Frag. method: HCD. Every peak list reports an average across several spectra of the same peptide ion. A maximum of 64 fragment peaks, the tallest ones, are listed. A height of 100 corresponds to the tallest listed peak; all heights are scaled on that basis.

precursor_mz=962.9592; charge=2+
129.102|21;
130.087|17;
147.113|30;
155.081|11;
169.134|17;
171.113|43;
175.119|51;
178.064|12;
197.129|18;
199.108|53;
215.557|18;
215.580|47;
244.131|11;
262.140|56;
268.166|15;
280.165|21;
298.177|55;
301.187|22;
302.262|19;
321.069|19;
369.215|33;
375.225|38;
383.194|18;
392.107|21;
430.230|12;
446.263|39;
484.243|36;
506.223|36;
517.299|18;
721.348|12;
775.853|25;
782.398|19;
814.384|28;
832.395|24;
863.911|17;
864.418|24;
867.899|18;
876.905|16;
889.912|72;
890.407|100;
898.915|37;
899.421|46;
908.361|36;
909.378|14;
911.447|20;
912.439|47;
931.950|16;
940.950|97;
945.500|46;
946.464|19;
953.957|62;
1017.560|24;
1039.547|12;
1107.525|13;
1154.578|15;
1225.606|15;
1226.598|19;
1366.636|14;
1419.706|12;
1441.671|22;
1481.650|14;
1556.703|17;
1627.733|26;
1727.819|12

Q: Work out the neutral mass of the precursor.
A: The calculation (m/z − 1.00728) × 2 returns 1923.904 Da.

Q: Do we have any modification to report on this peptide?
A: Yes, the peptide carries a sodium ion in place of a proton on D9.

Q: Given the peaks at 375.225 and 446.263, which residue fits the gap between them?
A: The gap comes to 71.038. The residue that fits is alanine (A), residue mass 71.037.

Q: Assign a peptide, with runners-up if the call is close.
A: TPVADSEADKETAAAALDK, carrying a sodium ion in place of a proton (+21.982 Da) at an undetermined site
Probability: 99%

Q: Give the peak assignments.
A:
* 129.102 = y1-H2O
* 130.087 = y1-NH3
* 147.113 = y1
* 169.134 = int(PV-CO)
* 171.113 = a2
* 197.129 = int(PV)
* 199.108 = b2
* 244.131 = y2-H2O
* 262.140 = y2
* 268.166 = int(PVA)
* 280.165 = b3-H2O
* 298.177 = b3
* 369.215 = b4
* 375.225 = y3
* 383.194 = int(PVAD)
* 430.230 = int(KETA)
* 446.263 = y4
* 484.243 = b5
* 517.299 = y5
* 721.348 = y14^2
* 775.853 = b16^2
* 814.384 = y16^2
* 832.395 = b17^2
* 863.911 = y17^2
* 864.418 = y17^2 isotope
* 889.912 = b18^2
* 890.407 = b18^2 isotope
* 908.361 = b9
* 909.378 = b9 isotope
* 912.439 = y18^2
* 953.957 = p-H2O^2
* 1017.560 = y10
* 1154.578 = y11
* 1225.606 = y12
* 1226.598 = y12 isotope
* 1441.671 = y14
* 1556.703 = y15
* 1627.733 = y16

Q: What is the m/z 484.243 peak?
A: The m/z 484.243 peak is b5, meaning the first 5 residues (TPVAD), charge 1+.